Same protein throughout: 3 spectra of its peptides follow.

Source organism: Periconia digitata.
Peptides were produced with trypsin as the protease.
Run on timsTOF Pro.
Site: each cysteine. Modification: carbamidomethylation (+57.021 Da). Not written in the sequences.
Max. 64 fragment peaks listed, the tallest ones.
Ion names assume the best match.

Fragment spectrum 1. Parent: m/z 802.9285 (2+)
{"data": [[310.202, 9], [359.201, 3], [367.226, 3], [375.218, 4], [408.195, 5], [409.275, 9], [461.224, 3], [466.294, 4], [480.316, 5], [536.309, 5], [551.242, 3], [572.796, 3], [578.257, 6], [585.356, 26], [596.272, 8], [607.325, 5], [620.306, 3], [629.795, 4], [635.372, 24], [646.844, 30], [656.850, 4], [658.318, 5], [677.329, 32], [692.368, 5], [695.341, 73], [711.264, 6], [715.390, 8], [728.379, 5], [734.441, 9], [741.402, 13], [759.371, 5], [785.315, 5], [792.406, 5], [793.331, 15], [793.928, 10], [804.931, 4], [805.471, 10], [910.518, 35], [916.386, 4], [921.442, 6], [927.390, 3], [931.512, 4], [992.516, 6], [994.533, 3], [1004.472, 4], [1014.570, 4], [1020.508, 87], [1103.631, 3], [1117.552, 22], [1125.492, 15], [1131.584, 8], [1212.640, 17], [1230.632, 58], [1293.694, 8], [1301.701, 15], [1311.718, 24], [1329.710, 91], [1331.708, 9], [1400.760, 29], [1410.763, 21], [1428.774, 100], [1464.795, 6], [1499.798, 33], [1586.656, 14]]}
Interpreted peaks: {"y_4+": 375.218, "y_6+ +PL": 585.356, "y_9+ +PEV": 910.518, "y_14+": 1410.763, "b_4+": 408.195, "b_6+ +ST": 596.272, "b_7+ +V": 695.341, "b_8+ +P": 792.406, "b_9+ +E": 921.442, "b_9++": 461.224, "b_10+ +V": 1020.508, "b_11+ +P": 1117.552, "b_12+ +L": 1230.632, "b_13+ +V": 1329.710, "b_14+ +V": 1428.774, "b_15+ +A": 1499.798, "b_6-H2O+": 578.257, "b_7-H2O+": 677.329, "b_12-H2O+": 1212.640, "b_12-NH3++": 607.325, "b_13-H2O+": 1311.718, "b_13-NH3++": 656.850, "b_15-H2O++": 741.402, "parent-H2O++": 793.928, "VPLV internal": 409.275, "PLVVA internal": 480.316, "PEVPLV internal": 635.372}
ID: GHNVSTVPEVPLVVAS [99%]

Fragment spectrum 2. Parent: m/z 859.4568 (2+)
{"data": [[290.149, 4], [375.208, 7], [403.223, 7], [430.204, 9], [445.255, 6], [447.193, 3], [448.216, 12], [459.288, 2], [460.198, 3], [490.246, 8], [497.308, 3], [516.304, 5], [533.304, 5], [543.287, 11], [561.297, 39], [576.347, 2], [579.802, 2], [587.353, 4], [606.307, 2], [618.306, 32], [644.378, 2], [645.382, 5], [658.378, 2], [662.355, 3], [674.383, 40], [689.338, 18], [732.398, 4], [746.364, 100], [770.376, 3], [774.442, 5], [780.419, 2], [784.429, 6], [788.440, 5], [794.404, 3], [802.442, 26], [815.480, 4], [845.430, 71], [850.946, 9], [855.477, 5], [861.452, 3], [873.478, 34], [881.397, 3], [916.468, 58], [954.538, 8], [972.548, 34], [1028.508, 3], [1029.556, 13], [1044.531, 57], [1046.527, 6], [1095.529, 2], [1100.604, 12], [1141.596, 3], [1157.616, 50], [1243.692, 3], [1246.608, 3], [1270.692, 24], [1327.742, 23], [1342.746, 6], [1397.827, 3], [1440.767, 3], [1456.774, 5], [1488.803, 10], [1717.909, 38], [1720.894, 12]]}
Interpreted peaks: {"y_4+": 490.246, "y_6+ +GA": 618.306, "y_7+ +A": 689.338, "y_8+ +G": 746.364, "y_9+ +V": 845.430, "y_10+ +A": 916.468, "y_11+ +Q": 1044.531, "y_13+ +LL": 1270.692, "y_15+ +FA": 1488.803, "y_16++ +A": 780.419, "b_5+": 448.216, "b_6+ +L": 561.297, "b_7+ +L": 674.383, "b_8+ +Q": 802.442, "b_9+ +A": 873.478, "b_10+ +V": 972.548, "b_11+ +G": 1029.556, "b_12+ +A": 1100.604, "b_13+ +G": 1157.616, "b_5-H2O+": 430.204, "b_6-H2O+": 543.287, "b_8-H2O+": 784.429, "b_10-H2O+": 954.538, "a_6+": 533.304, "a_8+": 774.442, "parent-NH3++": 850.946, "parent+": 1717.909, "AAF internal": 290.149}
ID: SAAFALLQAVGAGADVEK [99%]

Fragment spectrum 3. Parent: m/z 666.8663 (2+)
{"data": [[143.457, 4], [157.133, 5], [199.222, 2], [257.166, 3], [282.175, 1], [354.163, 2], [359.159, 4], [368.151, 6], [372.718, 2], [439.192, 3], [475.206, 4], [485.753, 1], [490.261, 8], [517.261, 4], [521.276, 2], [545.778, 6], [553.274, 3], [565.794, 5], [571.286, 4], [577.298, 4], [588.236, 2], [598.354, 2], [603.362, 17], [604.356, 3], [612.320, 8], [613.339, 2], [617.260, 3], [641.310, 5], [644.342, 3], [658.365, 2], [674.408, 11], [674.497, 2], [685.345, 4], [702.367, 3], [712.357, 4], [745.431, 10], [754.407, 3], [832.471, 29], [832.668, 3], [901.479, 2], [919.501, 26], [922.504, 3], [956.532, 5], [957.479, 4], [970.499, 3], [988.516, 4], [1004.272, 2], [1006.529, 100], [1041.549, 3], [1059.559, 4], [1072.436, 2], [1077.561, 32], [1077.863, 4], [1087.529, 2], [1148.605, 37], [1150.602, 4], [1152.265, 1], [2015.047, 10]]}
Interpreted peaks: {"y_5+": 603.362, "y_6+ +A": 674.408, "y_7+ +A": 745.431, "y_8+ +S": 832.471, "y_9+ +S": 919.501, "y_10+ +S": 1006.529, "y_11+ +A": 1077.561, "y_12+ +A": 1148.605, "b_11+": 956.532, "y_9-H2O+": 901.479, "y_10-H2O+": 988.516, "y_11-H2O+": 1059.559, "y_12-H2O++": 565.794, "b_9-H2O+": 712.357, "a_2+": 157.133, "parent-NH3++": 658.365}
ID: AIAASSSAALLMAR [99%]

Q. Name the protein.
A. Large ribosomal subunit protein uL4 C-terminal domain-containing protein (PDIGIT_LOCUS6252, A0A9W4XLS6).

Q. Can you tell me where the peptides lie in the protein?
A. AIAASSSAALLMAR (125-138), GHNVSTVPEVPLVVAS (139-154), SAAFALLQAVGAGADVEK (166-183).

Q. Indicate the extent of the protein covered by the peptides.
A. Together they cover 48 out of 371 residues (13%).